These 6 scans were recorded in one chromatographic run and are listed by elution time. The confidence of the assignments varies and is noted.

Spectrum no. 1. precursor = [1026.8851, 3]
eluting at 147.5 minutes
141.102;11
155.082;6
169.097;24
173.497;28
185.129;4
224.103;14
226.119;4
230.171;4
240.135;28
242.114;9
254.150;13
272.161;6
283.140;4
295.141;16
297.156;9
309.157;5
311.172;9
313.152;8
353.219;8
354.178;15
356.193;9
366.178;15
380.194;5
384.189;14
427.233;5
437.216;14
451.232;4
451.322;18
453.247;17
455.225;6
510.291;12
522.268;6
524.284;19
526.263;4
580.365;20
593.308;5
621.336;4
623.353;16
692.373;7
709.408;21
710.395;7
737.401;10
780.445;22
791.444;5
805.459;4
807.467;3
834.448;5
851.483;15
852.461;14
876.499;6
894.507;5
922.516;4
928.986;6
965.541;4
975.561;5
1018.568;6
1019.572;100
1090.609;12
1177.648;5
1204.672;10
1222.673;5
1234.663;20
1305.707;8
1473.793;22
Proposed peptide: LASVPAGGAVAVSAAPGSAAPAAGSAPAAAEEK[TMTpro] - firm, 99%
Chemical formula: C127[13C]7H221N35[15N]2O45; Intensity explained: 73%; Bond coverage: 16 of 32; Precursor neutral mass: 3077.633 Da
Identified fragments: int(PA-CO) at 141.102, int(PG) at 155.082, int(PA) at 169.097, b2 at 185.129, int(PGS-H2O) at 224.103, int(PAG) at 226.119, int(AAP) at 240.135, int(PGS) at 242.114, b3-H2O at 254.150, b3 at 272.161, int(PAGG) at 283.140, int(AAPG) at 297.156, int(AAPA) at 311.172, int(APGS) at 313.152, b4-H2O at 353.219, int(PAGGA) at 354.178, int(PGSAA) at 384.189, y1 at 451.322, y6-NH3(2+) at 453.247, int(PAAGSA) at 455.225, y7(2+) at 510.291, y2 at 580.365, y3 at 709.408, y13(2+) at 737.401, y4 at 780.445, b10-H2O at 805.459, y5-NH3 at 834.448, y5 at 851.483, b11-H2O at 876.499, b11 at 894.507, y6 at 922.516, y18(2+) at 928.986, b12-H2O at 975.561, y7 at 1019.572, y8 at 1090.609, y9 at 1177.648, b15-H2O at 1204.672, b15 at 1222.673, y10 at 1234.663, y11 at 1305.707, y13 at 1473.793

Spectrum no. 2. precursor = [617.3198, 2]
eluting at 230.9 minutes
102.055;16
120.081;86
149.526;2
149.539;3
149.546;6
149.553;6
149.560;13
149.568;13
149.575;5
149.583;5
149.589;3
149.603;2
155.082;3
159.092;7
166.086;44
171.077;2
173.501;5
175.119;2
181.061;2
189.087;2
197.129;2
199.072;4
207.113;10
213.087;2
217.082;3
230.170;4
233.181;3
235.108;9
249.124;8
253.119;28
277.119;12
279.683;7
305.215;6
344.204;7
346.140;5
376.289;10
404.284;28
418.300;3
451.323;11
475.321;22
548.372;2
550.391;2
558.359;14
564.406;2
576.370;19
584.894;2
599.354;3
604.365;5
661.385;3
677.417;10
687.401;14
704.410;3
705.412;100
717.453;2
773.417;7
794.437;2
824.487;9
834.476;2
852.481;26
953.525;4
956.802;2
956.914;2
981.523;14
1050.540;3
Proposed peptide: [TMTpro]-VATEFESF - firm, 99%
Chemical formula: C51[13C]7H85N9[15N]2O18; Intensity explained: 74%; Bond coverage: 7 of 7; Precursor neutral mass: 1232.625 Da
Identified fragments: E immonium at 102.055, F immonium at 120.081, y1 at 166.086, int(ES-CO) at 189.087, int(ES-H2O) at 199.072, int(ES) at 217.082, y2-H2O at 235.108, int(EF-CO) at 249.124, y2 at 253.119, int(EF) at 277.119, cleaved tag at 305.215, a1 at 376.289, b1 at 404.284, b2 at 475.321, a3 at 548.372, b3-H2O at 558.359, b3 at 576.370, a4 at 677.417, b4-H2O at 687.401, b4 at 705.412, a5 at 824.487, b5-H2O at 834.476, b5 at 852.481, a6 at 953.525, b6 at 981.523, b7-H2O at 1050.540

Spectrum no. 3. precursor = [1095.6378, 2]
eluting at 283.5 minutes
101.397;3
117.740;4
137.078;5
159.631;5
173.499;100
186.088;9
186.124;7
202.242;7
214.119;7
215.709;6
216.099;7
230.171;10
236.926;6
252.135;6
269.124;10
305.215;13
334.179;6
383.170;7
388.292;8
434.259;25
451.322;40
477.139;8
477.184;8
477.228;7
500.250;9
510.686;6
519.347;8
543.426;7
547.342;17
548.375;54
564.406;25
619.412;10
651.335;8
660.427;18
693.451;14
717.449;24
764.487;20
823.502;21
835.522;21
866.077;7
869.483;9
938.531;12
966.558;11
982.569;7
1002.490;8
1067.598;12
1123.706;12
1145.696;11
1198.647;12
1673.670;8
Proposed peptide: [TMTpro]-ELLGPPLVEN[Deamidated]GFAPK[TMTpro] - good, 90%
Chemical formula: C90[13C]14H166N18[15N]4O28; Intensity explained: 39%; Bond coverage: 10 of 14; Precursor neutral mass: 2189.261 Da
Identified fragments: int(GPP) at 252.135, cleaved tag at 305.215, b1 at 434.259, y1 at 451.322, a2 at 519.347, b2 at 547.342, y2 at 548.375, y3 at 619.412, int(PPLVEN[Deamidated]) at 651.335, b3 at 660.427, b4 at 717.449, y5 at 823.502, y6 at 938.531, b8 at 1123.706

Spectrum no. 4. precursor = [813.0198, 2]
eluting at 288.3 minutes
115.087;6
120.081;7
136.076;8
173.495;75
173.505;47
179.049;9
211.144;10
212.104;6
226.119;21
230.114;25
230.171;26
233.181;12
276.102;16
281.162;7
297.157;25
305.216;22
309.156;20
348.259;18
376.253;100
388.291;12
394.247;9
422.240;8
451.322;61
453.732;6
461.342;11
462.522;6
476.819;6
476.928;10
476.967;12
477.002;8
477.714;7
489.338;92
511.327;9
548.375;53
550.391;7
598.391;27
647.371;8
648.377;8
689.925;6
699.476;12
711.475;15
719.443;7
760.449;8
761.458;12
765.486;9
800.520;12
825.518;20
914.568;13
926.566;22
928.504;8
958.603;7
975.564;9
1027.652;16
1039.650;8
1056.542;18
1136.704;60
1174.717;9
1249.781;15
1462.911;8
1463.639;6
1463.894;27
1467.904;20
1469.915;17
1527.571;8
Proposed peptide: [TMTpro]-ALPLTNLFK[TMTpro] - firm, 99%
Chemical formula: C65[13C]14H131N13[15N]4O18; Intensity explained: 47%; Bond coverage: 8 of 8; Precursor neutral mass: 1624.025 Da
Identified fragments: F immonium at 120.081, int(LP) at 211.144, cleaved tag at 305.216, a1 at 348.259, b1 at 376.253, y1 at 451.322, a2 at 461.342, b2 at 489.338, y6-H2O(2+) at 511.327, y2 at 598.391, b4 at 699.476, y3 at 711.475, b5 at 800.520, y4 at 825.518, b6 at 914.568, y5 at 926.566, b7 at 1027.652, y6 at 1039.650, y7 at 1136.704, b8 at 1174.717, y8 at 1249.781

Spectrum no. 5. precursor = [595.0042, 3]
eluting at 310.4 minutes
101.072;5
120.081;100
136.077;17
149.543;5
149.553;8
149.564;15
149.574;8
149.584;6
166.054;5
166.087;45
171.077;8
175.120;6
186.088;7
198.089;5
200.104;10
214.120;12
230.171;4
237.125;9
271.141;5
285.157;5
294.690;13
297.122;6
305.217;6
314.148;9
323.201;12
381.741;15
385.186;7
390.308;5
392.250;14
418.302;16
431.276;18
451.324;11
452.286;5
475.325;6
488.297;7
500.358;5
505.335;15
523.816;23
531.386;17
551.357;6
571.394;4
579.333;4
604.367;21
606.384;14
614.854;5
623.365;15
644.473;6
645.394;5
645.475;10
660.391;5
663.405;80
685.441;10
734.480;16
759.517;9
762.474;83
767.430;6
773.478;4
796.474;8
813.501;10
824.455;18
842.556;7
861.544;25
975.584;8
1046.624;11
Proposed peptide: unidentified
Precursor neutral mass: 1781.991 Da

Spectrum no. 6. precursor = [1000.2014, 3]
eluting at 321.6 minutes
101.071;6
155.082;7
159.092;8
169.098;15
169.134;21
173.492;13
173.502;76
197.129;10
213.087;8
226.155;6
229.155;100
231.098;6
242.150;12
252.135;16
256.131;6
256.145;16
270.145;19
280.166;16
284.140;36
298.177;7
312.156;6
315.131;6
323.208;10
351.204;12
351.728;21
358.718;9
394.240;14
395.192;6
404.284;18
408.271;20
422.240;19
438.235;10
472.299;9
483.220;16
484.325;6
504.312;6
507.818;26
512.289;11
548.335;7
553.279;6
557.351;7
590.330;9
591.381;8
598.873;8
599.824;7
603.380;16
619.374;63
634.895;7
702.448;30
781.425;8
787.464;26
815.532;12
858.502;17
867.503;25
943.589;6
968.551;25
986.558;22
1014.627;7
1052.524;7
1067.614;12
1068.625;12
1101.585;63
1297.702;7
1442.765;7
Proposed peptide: [TMTpro]-VSGAPAAQDPVTETPGPVAPAPATPWPL - good, 90%
Chemical formula: C131[13C]7H213N31[15N]2O41; Intensity explained: 50%; Bond coverage: 11 of 27; Precursor neutral mass: 2997.582 Da
Identified fragments: Q immonium at 101.071, W immonium at 159.092, y2 at 229.155, int(PGP) at 252.135, int(TPG) at 256.131, int(PAT) at 270.145, int(PVT-H2O) at 280.166, int(PVT) at 298.177, int(DPV) at 312.156, int(AQD) at 315.131, int(PGPV) at 351.204, b1 at 404.284, int(PGPVA) at 422.240, int(PAPAT) at 438.235, int(PAAQD) at 483.220, y4 at 512.289, b3 at 548.335, int(PATPW) at 553.279, a4 at 591.381, b4 at 619.374, y7 at 781.425, b6 at 787.464, b7 at 858.502, b8-H2O at 968.551, b8 at 986.558, b9 at 1101.585, b11 at 1297.702

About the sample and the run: The biological source of the sample is Mus musculus. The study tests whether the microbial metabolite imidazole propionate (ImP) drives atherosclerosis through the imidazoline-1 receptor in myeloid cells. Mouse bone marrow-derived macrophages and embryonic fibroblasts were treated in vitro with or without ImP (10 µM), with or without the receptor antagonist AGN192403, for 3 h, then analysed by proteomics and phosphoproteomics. Digestion enzyme: trypsin. Peptides were fragmented with HCD and the spectra were recorded on Orbitrap Fusion.